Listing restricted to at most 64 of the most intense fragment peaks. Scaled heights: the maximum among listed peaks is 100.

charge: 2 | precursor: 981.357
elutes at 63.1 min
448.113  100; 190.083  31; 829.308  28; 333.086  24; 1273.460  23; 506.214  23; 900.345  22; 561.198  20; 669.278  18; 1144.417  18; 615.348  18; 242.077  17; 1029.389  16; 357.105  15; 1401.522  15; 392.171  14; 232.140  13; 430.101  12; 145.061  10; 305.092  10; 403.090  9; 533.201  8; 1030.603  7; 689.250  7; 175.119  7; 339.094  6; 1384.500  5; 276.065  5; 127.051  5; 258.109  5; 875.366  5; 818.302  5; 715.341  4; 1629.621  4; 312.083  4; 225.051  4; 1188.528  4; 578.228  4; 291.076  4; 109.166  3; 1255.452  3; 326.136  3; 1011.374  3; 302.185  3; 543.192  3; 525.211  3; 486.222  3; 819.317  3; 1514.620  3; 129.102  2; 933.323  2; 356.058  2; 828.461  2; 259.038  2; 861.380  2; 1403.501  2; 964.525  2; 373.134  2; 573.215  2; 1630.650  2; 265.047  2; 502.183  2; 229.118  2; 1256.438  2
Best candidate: (+57.02)-DC(+57.02)DLQEDEAC(+57.02)YNC(+57.02)GR
Certainty: 55%
Could also be: D(+57.02)C(+57.02)DLQEDEAC(+57.02)YNC(+57.02)GR [25%]; DC(+57.02)D(+57.02)LQEDEAC(+57.02)YNC(+57.02)GR [10%]
Too few site-determining ions to place the modification firmly.
From protein: Isoform 4 of CCHC-type zinc finger nucleic acid binding protein (CNBP, P62633-4)
Residues: 66-80
Protein's organism: Homo sapiens
Neutral mass: 1960.699 Da
Explained peaks, taking the likeliest candidate: {"175.119": "y1", "232.140": "y2", "392.171": "y3", "506.214": "y4", "669.278": "y5", "829.308": "y6", "900.345": "y7", "1029.389": "y8", "1144.417": "y9", "1273.460": "y10", "1401.522": "y11", "1629.621": "y13", "333.086": "b2", "448.113": "b3", "561.198": "b4", "689.250": "b5", "818.302": "b6", "933.323": "b7", "1011.374": "y8-H2O", "1255.452": "y10-H2O", "1256.438": "y10-NH3", "1384.500": "y11-NH3", "430.101": "b3-H2O", "543.192": "b4-H2O", "145.061": "a1", "305.092": "a2", "533.201": "a4", "229.118": "int. DL", "258.109": "int. QE", "276.065": "int. C(+57.02)D", "373.134": "int. QED", "486.222": "int. DLQE"}

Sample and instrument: Source species: Homo sapiens. Sample details: material: CD4+ T helper cells (TH0 culture); treatment: UV crosslinking; extract: oligo-dT RNA interactome capture eluate, RNase treated. Digestion protease: trypsin. Fragmentation: HCD; instrument: Q Exactive HF.